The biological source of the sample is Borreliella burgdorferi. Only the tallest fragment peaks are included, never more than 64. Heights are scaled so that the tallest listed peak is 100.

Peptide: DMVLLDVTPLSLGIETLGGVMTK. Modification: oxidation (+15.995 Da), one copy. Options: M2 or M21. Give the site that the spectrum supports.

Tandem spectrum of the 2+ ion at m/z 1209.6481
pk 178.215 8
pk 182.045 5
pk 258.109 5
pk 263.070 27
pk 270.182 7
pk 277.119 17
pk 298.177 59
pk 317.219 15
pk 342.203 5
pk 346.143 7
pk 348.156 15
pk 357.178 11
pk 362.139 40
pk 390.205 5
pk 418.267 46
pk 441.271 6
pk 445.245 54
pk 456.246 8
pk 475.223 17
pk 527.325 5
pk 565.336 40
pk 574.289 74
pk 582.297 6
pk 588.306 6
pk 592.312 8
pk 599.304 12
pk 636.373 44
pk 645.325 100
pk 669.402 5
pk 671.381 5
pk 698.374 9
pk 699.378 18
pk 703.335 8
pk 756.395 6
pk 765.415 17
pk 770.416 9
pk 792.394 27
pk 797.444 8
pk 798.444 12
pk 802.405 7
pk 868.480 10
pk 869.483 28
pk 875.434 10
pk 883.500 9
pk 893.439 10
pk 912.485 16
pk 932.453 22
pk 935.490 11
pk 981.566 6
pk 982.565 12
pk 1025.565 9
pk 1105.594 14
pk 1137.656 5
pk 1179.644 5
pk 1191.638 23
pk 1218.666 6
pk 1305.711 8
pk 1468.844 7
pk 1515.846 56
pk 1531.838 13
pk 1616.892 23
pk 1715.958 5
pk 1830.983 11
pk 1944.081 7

The modification is assigned to M2: DM[Oxidation]VLLDVTPLSLGIETLGGVMTK. M2, not M21, is consistent with b2 at 263.070, b3 at 362.139 and y15 at 1515.846.

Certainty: 99%
Fragment annotation:
m/z 298.177: int. VTP
m/z 1515.846: y15
m/z 362.139: b3
m/z 263.070: b2
m/z 1616.892: y16
m/z 475.223: b4
m/z 1105.594: y11
m/z 935.490: y9
m/z 1830.983: y18
m/z 1305.711: y13
m/z 703.335: b6
m/z 592.312: y6
m/z 802.405: b7
m/z 1944.081: y19
m/z 441.271: int. VLLD
m/z 588.306: b5
m/z 1218.666: y12
m/z 342.203: int. LLD
m/z 1715.958: y17